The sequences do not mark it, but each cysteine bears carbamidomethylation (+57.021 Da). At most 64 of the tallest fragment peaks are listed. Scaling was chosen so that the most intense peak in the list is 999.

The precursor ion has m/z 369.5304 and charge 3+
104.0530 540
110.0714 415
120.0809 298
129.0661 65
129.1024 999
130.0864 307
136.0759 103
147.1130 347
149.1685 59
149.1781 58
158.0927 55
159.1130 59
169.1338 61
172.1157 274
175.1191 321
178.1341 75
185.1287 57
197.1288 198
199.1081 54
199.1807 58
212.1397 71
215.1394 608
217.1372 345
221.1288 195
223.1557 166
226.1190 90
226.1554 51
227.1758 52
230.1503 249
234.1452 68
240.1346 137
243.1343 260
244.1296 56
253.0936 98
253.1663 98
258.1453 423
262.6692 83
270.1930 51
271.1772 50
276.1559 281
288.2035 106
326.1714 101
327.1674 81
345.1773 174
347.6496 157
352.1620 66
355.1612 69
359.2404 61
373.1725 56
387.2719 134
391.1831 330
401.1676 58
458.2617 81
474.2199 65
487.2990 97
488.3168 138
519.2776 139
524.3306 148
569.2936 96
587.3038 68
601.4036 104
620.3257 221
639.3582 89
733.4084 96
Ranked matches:
* MLEITKDEK (confidence 99%)
Monoisotopic mass: 1105.5689 Da | Explained intensity: 42% | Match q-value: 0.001 | Observed mass: 1105.569 Da
Ions assigned: 104.0530 -> imm. M; 129.1024 -> y1-H2O+; 130.0864 -> y1-NH3+; 147.1130 -> y1+; 217.1372 -> a2+; 258.1453 -> y2-H2O+; 276.1559 -> y2+; 327.1674 -> internal TKD-H2O; 345.1773 -> internal TKD; 373.1725 -> y3-H2O+; 391.1831 -> y3+; 458.2617 -> internal ITKD; 474.2199 -> internal TKDE; 519.2776 -> y4+; 620.3257 -> y5+; 733.4084 -> y6+

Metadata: The sample material stems from Fusobacterium nucleatum subsp. nucleatum ATCC 23726. Sample conditions: strain: ATCC 23726; material: cells; genome: NZ_CP028109.1. The digest was prepared with trypsin. Spectra were recorded on Orbitrap Fusion using HCD fragmentation.